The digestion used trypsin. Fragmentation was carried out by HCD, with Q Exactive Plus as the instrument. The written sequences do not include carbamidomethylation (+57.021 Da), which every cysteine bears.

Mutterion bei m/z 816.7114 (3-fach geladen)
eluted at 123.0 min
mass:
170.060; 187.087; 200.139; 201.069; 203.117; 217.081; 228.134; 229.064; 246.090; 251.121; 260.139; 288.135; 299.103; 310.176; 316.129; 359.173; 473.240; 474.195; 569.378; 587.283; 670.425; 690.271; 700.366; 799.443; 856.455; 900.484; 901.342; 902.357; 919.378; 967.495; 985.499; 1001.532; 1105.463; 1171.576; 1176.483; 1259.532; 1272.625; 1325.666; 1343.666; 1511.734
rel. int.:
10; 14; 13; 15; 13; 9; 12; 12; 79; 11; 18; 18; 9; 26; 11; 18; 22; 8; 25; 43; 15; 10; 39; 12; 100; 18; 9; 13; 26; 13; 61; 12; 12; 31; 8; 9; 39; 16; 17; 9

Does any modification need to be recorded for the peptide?
No, nothing to report.

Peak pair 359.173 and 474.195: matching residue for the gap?
Delta = 115.022; match: aspartate (D) (residue mass 115.027).

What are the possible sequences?
1. MNIDTDTQWATWEGVLNYYK	very strong

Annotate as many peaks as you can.
200.139 is internal NI-CO, 217.081 is internal DT, 228.134 is internal NI, 229.064 is b2-NH3+, 246.090 is b2+, 260.139 is internal TW-CO, 288.135 is internal TW, 310.176 is y2+, 316.129 is internal WE, 359.173 is b3+, 473.240 is y3+, 474.195 is b4+, 587.283 is y4+, 690.271 is b6+, 700.366 is y5+, 799.443 is y6+, 856.455 is y7+, 902.357 is b8-NH3+, 919.378 is b8+, 967.495 is y8-H2O+, 985.499 is y8+, 1105.463 is b9+, 1171.576 is y9+, 1259.532 is b11-H2O+, 1272.625 is y10+, 1325.666 is y11-H2O+, 1343.666 is y11+, 1511.734 is y12-H2O+

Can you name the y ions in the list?
y2, y3, y4, y5, y6, y7, y8, y9, y10 and y11.